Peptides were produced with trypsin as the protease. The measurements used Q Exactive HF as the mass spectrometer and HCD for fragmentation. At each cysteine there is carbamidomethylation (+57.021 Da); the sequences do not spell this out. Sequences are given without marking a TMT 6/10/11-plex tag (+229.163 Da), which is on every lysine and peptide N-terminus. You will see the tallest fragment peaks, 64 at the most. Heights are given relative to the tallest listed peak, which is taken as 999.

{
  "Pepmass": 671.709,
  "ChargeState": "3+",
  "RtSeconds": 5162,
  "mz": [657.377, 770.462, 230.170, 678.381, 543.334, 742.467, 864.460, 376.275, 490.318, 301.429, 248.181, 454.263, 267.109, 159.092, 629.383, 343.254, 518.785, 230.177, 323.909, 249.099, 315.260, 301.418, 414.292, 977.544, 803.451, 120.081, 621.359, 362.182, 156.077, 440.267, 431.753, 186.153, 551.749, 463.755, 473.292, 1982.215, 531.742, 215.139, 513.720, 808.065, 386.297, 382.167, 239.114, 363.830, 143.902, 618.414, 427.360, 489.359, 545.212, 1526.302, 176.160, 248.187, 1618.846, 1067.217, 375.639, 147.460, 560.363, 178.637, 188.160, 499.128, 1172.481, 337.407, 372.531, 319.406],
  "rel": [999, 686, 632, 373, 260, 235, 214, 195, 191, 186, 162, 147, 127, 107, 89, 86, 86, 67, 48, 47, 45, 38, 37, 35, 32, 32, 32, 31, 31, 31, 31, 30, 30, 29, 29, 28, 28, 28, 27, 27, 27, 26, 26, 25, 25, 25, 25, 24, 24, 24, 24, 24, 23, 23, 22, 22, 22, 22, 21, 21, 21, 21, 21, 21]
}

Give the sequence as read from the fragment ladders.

Neutral mass 2012.105 Da (precursor m/z 671.709, 3+).

y ladder as read from the C-terminus, with water plus a proton (19.018) as the base:
y1 376.275: +357.257 = K(+229.16)
y2 490.318: +114.043 = N
y3 621.359: +131.041 = M
y4 678.381: +57.022 = G
y5 864.460: +186.079 = W
y6 977.544: +113.084 = L/I
Last y -> MH+ (whole peptide): 1035.57 = an unassigned stretch

b ions in order from the N-terminus, measured from a proton (1.007):
b1 343.254: +342.247 = L/I with the terminal +229.16
b2 414.292: +71.038 = A
b3 543.334: +129.042 = E
b4 657.377: +114.043 = N
b5 770.462: +113.085 = L/I

Across the two ladders, b 770.462 to the complement of y 977.544: 266.11 = a gap (could be E + H, in either order)

These steps get as far as LAENL[266.11 Da]LWGMNK, leaving the gaps open. Each L may be isoleucine.

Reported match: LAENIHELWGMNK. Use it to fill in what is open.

The gap of 266.11 is HE, calculated 266.102.
Total: 2012.092 Da calculated, 2012.105 Da from the precursor.

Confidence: near certain
Peaks accounted for:
* 376.275 = y1
* 490.318 = y2
* 621.359 = y3
* 678.381 = y4
* 864.460 = y5
* 977.544 = y6
* 343.254 = b1
* 414.292 = b2
* 543.334 = b3
* 657.377 = b4
* 770.462 = b5
* 454.263 = b6 2+
* 518.785 = b7 2+
* 473.292 = y2-NH3
* 315.260 = a1
* 386.297 = a2
* 629.383 = a4
* 742.467 = a5
* 239.114 = internal HE-CO
* 249.099 = internal HE-H2O
* 267.109 = internal HE
* 159.092 = Imm-W
* 230.170 = whole tag